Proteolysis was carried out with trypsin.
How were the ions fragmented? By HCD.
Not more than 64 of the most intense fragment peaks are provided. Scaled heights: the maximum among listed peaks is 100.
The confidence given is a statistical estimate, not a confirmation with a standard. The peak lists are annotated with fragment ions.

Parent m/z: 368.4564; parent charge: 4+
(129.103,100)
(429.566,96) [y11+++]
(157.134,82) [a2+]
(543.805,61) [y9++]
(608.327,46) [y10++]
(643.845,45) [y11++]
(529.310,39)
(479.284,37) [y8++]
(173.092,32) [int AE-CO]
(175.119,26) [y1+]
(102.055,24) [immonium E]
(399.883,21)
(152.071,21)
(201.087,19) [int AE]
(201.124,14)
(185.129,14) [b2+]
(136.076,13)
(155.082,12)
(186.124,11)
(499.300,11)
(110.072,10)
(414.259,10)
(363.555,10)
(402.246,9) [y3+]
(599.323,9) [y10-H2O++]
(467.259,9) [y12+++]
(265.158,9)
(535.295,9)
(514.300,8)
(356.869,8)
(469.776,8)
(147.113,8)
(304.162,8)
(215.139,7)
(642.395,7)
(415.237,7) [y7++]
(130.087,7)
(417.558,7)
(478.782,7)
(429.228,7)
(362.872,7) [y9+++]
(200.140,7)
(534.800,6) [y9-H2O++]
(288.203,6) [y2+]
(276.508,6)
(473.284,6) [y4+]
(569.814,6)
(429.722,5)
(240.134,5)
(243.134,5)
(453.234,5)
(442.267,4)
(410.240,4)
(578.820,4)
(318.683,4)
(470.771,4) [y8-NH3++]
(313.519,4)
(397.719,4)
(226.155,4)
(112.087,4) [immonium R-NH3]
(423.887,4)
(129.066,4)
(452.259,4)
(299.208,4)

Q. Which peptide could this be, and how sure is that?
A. AIAEEKREAANLR
Match probability: 0.99

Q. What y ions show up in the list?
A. y1, y2, y3, y4, y7, y8, y9, y10, y11 and y12.

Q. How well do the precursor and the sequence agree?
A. Calculation gives m/z 368.4560, hence an error of +1.0 ppm.

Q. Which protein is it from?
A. Transport and Golgi organization protein 1 homolog (MIA3, Q5JRA6), residues 1611 to 1623.

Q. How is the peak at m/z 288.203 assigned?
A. m/z 288.203 is y2+: the last 2 residues (LR), charge 1+.